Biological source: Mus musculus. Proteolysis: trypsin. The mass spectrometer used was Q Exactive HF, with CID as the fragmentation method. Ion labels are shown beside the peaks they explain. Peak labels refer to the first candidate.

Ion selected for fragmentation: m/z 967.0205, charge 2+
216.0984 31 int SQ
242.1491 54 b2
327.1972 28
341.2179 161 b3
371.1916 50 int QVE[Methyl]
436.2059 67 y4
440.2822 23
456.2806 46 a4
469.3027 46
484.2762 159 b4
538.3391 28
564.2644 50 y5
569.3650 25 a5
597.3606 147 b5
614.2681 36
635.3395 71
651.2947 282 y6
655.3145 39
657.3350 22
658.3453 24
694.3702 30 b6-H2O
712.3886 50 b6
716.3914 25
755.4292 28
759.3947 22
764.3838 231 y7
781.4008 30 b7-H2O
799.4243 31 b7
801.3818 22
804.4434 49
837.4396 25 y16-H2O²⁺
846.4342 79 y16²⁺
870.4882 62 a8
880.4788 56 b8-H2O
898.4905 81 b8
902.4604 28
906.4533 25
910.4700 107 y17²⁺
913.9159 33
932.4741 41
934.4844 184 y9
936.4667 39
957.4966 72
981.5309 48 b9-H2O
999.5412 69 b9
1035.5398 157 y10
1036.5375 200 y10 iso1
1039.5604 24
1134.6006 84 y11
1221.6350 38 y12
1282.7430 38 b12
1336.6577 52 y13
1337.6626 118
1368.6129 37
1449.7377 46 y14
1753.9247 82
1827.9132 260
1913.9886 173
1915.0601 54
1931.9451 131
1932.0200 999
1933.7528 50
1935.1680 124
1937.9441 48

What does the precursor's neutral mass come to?
1932.026 Da, from (m/z − 1.00728) × 2.

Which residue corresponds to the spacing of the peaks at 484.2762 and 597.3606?
Observed 113.0844, residue mass 113.0841, matched to leucine or isoleucine (L/I).

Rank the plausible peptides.
LQVE[Methyl]LDSVTGLLSQSDSK
Posterior probability: 90%
Runners-up: none close

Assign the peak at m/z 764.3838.
At m/z 764.3838 the ion is y7, which denotes the last 7 residues (LSQSDSK), charge 1+.

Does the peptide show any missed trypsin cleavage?
No site was missed.

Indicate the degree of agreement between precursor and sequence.
The theoretical value, m/z 967.0099, yields a relative error of +11.0 ppm.

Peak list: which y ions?
y4, y5, y6, y7, y9, y10, y11, y12, y13, y14, y16 and y17.